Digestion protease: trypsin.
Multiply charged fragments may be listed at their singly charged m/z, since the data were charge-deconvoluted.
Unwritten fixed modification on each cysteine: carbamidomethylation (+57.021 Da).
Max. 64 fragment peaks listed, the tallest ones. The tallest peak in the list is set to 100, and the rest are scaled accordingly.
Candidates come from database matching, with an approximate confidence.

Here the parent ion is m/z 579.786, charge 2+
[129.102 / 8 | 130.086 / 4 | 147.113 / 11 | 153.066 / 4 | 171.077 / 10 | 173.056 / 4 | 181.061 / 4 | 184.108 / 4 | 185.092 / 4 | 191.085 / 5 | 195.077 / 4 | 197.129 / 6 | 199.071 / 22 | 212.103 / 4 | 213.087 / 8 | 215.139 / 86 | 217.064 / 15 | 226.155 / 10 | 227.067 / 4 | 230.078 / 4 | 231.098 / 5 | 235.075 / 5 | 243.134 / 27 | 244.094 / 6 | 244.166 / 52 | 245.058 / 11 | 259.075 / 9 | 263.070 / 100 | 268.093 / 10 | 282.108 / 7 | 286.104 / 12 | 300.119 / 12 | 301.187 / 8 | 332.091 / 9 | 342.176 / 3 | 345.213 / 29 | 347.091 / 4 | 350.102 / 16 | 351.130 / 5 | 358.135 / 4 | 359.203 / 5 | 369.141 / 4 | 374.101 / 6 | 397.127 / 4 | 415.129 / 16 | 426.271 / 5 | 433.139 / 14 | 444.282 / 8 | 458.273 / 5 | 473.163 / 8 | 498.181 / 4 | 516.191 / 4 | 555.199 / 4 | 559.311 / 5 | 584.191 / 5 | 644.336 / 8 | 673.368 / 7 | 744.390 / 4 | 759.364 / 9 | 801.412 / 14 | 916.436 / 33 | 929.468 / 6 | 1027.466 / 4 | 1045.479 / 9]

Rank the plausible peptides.
LEDGANDVTPK
Reliability: 0.99

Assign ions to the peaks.
147.113: y1+ | 244.166: y2+ | 345.213: y3+ | 444.282: y4+ | 559.311: y5+ | 744.390: y7+ | 801.412: y8+ | 916.436: y9+ | 1045.479: y10+ | 243.134: b2+ | 129.102: y1-H2O+ | 130.086: y1-NH3+ | 226.155: y2-H2O+ | 426.271: y4-H2O+ | 1027.466: y10-H2O+ | 215.139: a2+ | 244.094: internal-DGA | 358.135: internal-DGAN

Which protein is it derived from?
Nucleolar protein 58 (SFRICE_027151, A0A2H1X0C1, Spodoptera frugiperda), residues 462 to 472 (other genes whose proteins hold it: 1).

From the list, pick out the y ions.
y1, y2, y3, y4, y5, y7, y8, y9 and y10.

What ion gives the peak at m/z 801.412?
m/z 801.412, ion y8+, the last 8 residues (GANDVTPK), charge 1+.